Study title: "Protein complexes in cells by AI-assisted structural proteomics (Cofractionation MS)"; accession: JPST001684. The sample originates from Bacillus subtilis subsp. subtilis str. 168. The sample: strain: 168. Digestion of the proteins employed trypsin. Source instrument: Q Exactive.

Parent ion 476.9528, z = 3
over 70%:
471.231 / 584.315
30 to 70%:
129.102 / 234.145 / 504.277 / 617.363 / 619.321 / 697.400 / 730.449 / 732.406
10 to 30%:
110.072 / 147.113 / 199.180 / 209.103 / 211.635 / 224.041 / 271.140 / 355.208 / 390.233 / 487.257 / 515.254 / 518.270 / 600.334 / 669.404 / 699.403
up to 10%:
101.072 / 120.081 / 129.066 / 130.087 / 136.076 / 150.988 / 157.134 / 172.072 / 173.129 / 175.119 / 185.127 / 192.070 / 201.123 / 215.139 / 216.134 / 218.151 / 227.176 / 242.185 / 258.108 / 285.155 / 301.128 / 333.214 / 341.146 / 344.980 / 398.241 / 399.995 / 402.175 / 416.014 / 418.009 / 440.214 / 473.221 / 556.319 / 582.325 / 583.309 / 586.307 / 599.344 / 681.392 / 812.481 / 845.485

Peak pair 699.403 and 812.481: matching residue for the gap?
The match is leucine or isoleucine (L/I): gap 113.078, residue mass 113.084.

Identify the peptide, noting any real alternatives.
LKEQTVIINGVSK
Estimated confidence: 0.99
Alternative assignments: none found

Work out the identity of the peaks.
101.07 immonium Q | 129.10 y(1)-H2O | 130.09 y(1)-NH3 | 147.11 y(1) | 216.13 y(2)-H2O | 234.15 y(2) | 242.19 b(2) | 271.14 internal NGV | 285.16 internal ING | 333.21 y(3) | 390.23 y(4) | 398.24 internal IING | 487.26 y(5)-NH3 | 504.28 y(5) | 582.33 b(5)-H2O | 583.31 b(5)-NH3 | 599.34 y(6)-H2O | 600.33 b(5) | 617.36 y(6) | 681.39 b(6)-H2O | 699.40 b(6) | 730.45 y(7) | 812.48 b(7)